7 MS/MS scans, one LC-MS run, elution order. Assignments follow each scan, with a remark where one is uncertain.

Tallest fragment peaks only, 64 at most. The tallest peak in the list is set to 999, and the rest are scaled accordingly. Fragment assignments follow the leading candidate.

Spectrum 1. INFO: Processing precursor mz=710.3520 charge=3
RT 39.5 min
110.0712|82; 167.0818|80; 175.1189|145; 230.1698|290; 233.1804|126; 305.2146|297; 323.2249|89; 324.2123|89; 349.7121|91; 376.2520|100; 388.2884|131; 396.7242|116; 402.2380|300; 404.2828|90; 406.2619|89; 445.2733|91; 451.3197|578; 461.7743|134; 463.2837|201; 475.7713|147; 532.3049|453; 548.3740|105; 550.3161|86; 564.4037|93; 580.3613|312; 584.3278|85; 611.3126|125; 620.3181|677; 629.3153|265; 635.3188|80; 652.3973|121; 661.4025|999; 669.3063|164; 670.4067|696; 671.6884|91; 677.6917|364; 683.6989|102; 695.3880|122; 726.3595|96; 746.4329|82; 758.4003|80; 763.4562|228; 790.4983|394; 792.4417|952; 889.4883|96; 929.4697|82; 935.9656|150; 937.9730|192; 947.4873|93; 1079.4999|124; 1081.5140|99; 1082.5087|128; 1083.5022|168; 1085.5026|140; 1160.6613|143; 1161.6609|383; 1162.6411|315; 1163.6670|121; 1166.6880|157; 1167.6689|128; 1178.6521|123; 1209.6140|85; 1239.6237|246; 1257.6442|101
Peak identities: {"451.3197": "y1", "580.3613": "y2", "695.3880": "y3", "792.4417": "y4", "396.7242": "y4++", "404.2828": "b1", "324.2123": "b3++", "669.3063": "b9++", "402.2380": "b5-H3PO4++", "475.7713": "b6-H3PO4++", "1239.6237": "b9-H3PO4", "620.3181": "b9-H3PO4++", "726.3595": "b11-H3PO4++", "677.6917": "p-H3PO4+++", "305.2146": "whole tag"}
Sequence: (+304.21)-VSRSS(+79.97)FSSDPDEK(+304.21) - medium; or (+304.21)-VSRS(+79.97)SFSSDPDEK(+304.21) - very low

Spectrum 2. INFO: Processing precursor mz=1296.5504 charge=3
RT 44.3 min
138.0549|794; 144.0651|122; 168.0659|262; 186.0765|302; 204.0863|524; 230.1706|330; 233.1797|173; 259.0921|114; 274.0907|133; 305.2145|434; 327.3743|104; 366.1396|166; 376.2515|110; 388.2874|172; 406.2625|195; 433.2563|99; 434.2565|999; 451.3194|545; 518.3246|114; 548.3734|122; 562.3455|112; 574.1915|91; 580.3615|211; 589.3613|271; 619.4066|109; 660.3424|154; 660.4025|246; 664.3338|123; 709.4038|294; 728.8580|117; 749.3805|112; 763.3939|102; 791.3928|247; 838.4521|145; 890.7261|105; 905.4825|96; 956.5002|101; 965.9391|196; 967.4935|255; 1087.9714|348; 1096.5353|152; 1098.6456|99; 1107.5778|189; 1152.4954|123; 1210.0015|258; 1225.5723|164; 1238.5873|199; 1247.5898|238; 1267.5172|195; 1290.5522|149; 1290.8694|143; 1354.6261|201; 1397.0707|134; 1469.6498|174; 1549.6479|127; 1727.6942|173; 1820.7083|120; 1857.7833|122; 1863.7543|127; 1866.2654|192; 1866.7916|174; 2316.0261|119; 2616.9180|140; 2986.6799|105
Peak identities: {"451.3194": "y1", "580.3615": "y2", "709.4038": "y3", "838.4521": "y4", "967.4935": "y5", "1096.5353": "y6", "1225.5723": "y7", "1354.6261": "y8", "1469.6498": "y9", "1727.6942": "y26++", "434.2565": "b1", "660.3424": "b3", "791.3928": "b4", "664.3338": "b9++", "728.8580": "b10++", "965.9391": "b14++", "1087.9714": "b16++", "1152.4954": "b17++", "1210.0015": "b18++", "1267.5172": "b19++", "562.3455": "y2-H2O", "406.2625": "a1", "763.3939": "a4", "1290.5522": "p-H2O+++", "1290.8694": "p-NH3+++", "259.0921": "internal EE", "305.2145": "whole tag"}
Sequence: (+304.21)-EPEMPGPREESEEEEDEDDEEEEEEEK(+304.21) - high
Formula: C145[13C]14H241N33[15N]4O73S

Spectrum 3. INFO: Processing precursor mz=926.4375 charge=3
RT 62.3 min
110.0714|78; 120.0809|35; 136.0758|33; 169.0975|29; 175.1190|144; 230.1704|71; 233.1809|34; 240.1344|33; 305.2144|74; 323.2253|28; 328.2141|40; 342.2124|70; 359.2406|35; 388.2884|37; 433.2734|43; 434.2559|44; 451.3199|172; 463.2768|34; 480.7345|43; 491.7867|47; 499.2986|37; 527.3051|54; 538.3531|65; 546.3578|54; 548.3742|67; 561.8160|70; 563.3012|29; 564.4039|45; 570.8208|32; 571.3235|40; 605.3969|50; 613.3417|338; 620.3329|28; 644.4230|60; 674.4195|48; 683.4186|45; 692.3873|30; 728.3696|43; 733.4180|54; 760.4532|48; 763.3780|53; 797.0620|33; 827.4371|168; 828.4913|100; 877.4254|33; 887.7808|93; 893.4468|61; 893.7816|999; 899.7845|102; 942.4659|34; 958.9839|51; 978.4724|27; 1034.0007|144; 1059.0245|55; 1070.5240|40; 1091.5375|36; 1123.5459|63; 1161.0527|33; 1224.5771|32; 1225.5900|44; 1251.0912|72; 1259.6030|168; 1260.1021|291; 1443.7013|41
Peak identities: {"175.1190": "y1", "359.2406": "y3", "434.2559": "b1", "563.3012": "b2", "763.3780": "b4", "877.4254": "b5", "978.4724": "b6", "1034.0007": "b15++", "342.2124": "y3-NH3", "499.2986": "y5-H3PO4", "613.3417": "y6-H3PO4", "728.3696": "y7-H3PO4", "827.4371": "y8-H3PO4", "942.4659": "y9-H3PO4", "1070.5240": "y10-H3PO4", "958.9839": "y17-H3PO4++", "1059.0245": "y19-H3PO4++", "1123.5459": "y20-H3PO4++", "1161.0527": "b18-H3PO4++", "893.7816": "p-H3PO4+++", "120.0809": "Imm-F", "305.2144": "whole tag"}
Sequence: (+304.21)-EEAENTLQSFRQDVDNAS(+79.97)LAR - high
Formula: C106[13C]7H183N32[15N]2O45P

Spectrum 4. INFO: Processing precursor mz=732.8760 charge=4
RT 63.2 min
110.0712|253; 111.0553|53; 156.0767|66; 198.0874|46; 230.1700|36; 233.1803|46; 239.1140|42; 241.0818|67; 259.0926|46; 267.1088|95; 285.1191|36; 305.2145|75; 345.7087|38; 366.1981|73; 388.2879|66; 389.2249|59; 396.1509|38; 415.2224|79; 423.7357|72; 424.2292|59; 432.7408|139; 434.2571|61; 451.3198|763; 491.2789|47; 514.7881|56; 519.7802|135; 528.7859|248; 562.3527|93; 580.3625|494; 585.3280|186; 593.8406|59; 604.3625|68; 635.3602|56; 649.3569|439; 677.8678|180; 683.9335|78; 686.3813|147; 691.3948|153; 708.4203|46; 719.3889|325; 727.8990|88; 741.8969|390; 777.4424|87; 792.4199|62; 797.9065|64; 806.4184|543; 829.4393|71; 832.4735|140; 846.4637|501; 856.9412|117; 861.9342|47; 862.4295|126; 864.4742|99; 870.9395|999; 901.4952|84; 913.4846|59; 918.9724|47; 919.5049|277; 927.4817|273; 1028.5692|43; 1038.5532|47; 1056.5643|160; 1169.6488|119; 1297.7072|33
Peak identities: {"451.3198": "y1", "580.3625": "y2", "708.4203": "y3", "434.2571": "b1", "491.2789": "b2", "604.3625": "b3", "719.3889": "b4", "832.4735": "b5", "919.5049": "b6", "1056.5643": "b7", "528.7859": "b7++", "1169.6488": "b8", "585.3280": "b8++", "1297.7072": "b9", "649.3569": "b9++", "677.8678": "b10++", "741.8969": "b11++", "806.4184": "b12++", "870.9395": "b13++", "927.4817": "b14++", "562.3527": "y2-H2O", "691.3948": "y3-NH3", "345.7087": "y3-H2O++", "777.4424": "y4-H3PO4", "389.2249": "y4-H3PO4++", "864.4742": "y5-H3PO4", "432.7408": "y5-H3PO4++", "901.4952": "b6-H2O", "1038.5532": "b7-H2O", "519.7802": "b7-H2O++", "797.9065": "b12-NH3++", "861.9342": "b13-H2O++", "862.4295": "b13-NH3++", "918.9724": "b14-NH3++", "1028.5692": "a7", "241.0818": "internal EE-H2O", "259.0926": "internal EE", "110.0712": "Imm-H", "305.2145": "whole tag"}
Sequence: (+304.21)-EGLDISHLQGQEELLSS(+79.97)QEK(+304.21) - fairly high
Formula: C110[13C]14H205N28[15N]4O46P

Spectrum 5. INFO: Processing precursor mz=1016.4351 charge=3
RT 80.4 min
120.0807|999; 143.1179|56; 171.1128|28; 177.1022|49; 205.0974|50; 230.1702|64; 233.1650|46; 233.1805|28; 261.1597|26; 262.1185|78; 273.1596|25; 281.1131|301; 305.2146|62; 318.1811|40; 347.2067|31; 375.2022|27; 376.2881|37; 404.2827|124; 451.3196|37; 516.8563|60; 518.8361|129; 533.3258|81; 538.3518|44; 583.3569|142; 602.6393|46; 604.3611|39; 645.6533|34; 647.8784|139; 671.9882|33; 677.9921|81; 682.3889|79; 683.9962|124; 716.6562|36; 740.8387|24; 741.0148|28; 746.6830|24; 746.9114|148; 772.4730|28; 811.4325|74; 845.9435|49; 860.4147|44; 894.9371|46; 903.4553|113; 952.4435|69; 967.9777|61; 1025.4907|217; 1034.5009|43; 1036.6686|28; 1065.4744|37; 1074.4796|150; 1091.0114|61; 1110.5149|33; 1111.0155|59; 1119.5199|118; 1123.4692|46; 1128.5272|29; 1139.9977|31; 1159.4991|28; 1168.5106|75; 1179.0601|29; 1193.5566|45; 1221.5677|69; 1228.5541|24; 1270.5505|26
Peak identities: {"281.1131": "y2", "404.2827": "b1", "533.3258": "b2", "604.3611": "b3", "1036.6686": "b4", "518.8361": "b4++", "583.3569": "b5++", "647.8784": "b6++", "860.4147": "b9++", "1123.4692": "b13++", "682.3889": "b7-H3PO4++", "746.9114": "b8-H3PO4++", "811.4325": "b9-H3PO4++", "894.9371": "b10-H3PO4++", "952.4435": "b11-H3PO4++", "1074.4796": "b13-H3PO4++", "376.2881": "a1", "143.1179": "internal GL-CO", "171.1128": "internal GL", "177.1022": "internal GF-CO", "205.0974": "internal GF", "233.1650": "internal LF-CO", "261.1597": "internal LF", "262.1185": "internal GFG", "318.1811": "internal FGL", "375.2022": "internal GFGL", "120.0807": "Imm-F", "305.2146": "whole tag"}
Sequence: (+304.21)-VEAK(+304.21)EES(+79.97)EES(+79.97)DEDM(+15.99)GFGLFD - fairly high
Formula: C111[13C]14H191N23[15N]4O54P2S

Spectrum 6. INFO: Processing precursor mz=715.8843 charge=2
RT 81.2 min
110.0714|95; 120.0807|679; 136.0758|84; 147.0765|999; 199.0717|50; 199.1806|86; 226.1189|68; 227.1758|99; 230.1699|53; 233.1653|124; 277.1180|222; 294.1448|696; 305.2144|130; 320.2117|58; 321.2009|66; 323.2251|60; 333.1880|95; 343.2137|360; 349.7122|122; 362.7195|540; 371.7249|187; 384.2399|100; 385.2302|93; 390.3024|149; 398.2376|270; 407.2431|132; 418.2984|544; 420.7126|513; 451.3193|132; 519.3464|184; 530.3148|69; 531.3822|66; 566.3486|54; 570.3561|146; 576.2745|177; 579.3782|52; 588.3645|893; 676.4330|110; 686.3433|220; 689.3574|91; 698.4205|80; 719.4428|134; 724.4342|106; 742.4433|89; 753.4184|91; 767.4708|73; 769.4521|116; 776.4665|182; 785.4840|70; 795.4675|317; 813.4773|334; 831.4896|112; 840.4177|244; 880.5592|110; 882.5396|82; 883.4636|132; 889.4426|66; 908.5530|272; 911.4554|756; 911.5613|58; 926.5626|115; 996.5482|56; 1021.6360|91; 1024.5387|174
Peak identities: {"147.0765": "y1", "294.1448": "y2", "418.2984": "b1", "519.3464": "b2", "686.3433": "b3", "840.4177": "b5", "911.4554": "b6", "1024.5387": "b7", "277.1180": "y2-NH3", "588.3645": "b3-H3PO4", "742.4433": "b5-H3PO4", "813.4773": "b6-H3PO4", "926.5626": "b7-H3PO4", "390.3024": "a1", "883.4636": "a6", "996.5482": "a7", "199.1806": "internal LL-CO", "226.1189": "internal PGA", "227.1758": "internal LL", "120.0807": "Imm-F", "305.2144": "whole tag"}
Sequence: (+304.21)-LTS(+79.97)PGALLFQ - high
Formula: C57[13C]7H105N12[15N]2O20P

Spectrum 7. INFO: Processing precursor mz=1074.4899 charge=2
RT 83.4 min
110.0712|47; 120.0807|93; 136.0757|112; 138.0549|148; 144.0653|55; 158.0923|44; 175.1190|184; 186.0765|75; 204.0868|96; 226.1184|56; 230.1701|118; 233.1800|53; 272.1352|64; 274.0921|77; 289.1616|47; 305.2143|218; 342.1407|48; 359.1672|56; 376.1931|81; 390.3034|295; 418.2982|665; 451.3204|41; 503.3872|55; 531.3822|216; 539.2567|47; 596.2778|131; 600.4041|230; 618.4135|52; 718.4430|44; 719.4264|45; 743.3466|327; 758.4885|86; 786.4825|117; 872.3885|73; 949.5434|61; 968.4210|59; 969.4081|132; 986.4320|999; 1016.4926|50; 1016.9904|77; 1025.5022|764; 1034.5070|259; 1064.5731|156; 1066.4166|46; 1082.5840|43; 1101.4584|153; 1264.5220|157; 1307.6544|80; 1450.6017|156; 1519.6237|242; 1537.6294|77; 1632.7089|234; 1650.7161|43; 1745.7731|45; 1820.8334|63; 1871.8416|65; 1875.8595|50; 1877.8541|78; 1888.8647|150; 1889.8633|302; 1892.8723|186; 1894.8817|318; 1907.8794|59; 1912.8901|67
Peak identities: {"175.1190": "y1", "289.1616": "y2", "376.1931": "y3", "539.2567": "y4", "596.2778": "y5", "743.3466": "y6", "872.3885": "y7", "986.4320": "y8", "1101.4584": "y9", "1264.5220": "y10", "1450.6017": "y11", "418.2982": "b1", "531.3822": "b2", "158.0923": "y1-NH3", "272.1352": "y2-NH3", "359.1672": "y3-NH3", "968.4210": "y8-H2O", "969.4081": "y8-NH3", "1519.6237": "y12-H3PO4", "1632.7089": "y13-H3PO4", "600.4041": "b3-H3PO4", "786.4825": "b4-H3PO4", "949.5434": "b5-H3PO4", "1064.5731": "b6-H3PO4", "1307.6544": "b8-H3PO4", "390.3034": "a1", "503.3872": "a2", "1025.5022": "p-H3PO4++", "120.0807": "Imm-F", "136.0757": "Imm-Y", "305.2143": "whole tag"}
Sequence: (+304.21)-LIS(+79.97)WYDNEFGYSNR - high
Formula: C89[13C]7H136N21[15N]2O31P

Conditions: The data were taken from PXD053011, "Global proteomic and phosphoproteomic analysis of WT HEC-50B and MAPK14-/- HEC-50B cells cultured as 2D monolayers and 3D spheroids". The sample analysed here came from Homo sapiens. Sample conditions: strain: HEC-50B; material: cells; time: 12 days culture; extract: phosphopeptides (Fe-NTA enrichment); mixed conditions: wild type and MAPK14 knockout, 2D monolayer and 3D spheroid; fraction: 1. The peptides result from digestion with trypsin. Instrument: Orbitrap Exploris 480; fragmentation: HCD.